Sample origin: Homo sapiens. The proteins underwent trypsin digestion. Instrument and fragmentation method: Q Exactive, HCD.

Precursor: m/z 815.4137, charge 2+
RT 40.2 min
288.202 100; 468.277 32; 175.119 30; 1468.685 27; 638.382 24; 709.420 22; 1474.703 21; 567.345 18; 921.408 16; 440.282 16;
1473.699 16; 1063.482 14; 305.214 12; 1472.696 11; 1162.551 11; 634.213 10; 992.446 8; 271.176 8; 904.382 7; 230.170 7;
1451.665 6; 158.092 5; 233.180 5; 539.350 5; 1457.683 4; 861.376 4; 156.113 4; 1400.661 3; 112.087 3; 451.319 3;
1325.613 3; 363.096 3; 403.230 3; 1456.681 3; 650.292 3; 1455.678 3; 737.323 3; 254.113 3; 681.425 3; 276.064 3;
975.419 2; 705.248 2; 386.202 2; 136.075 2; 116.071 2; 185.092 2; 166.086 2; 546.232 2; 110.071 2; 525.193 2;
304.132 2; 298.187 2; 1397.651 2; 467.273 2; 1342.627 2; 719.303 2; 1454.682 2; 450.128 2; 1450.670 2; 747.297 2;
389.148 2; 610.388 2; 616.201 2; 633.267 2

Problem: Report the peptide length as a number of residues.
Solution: Residues: 12.

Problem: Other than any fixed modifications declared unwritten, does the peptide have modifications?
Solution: Yes, the peptide bears a TMTpro tag on the N-terminus and carbamidomethylation on C9.

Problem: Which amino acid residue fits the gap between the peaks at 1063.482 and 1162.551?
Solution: Difference 99.069, in line with valine (V) (residue mass 99.068).

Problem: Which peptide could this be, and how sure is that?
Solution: (+304.21)-YVAAPSSSC(+57.02)DLR
P(correct): 99%

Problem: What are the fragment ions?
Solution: 112.087: immonium R-NH3, 136.075: immonium Y, 158.092: y1-NH3, 175.119: y1, 185.092: internal-PS, 271.176: y2-NH3, 276.064: internal-C(+57.02)D, 288.202: y2, 305.214: cleaved tag, 363.096: internal-SC(+57.02)D, 386.202: y3-NH3, 389.148: internal-C(+57.02)DL, 403.230: y3, 440.282: a1, 450.128: internal-SSC(+57.02)D, 468.277: b1, 539.350: a2, 546.232: y4-NH3, 567.345: b2, 610.388: a3, 633.267: y5-NH3, 634.213: internal-PSSSC(+57.02)D, 638.382: b3, 650.292: y5, 681.425: a4, 709.420: b4, 737.323: y6, 904.382: y8-NH3, 921.408: y8, 975.419: y9-NH3, 992.446: y9, 1063.482: y10, 1162.551: y11, 1342.627: b10

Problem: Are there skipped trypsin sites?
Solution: None.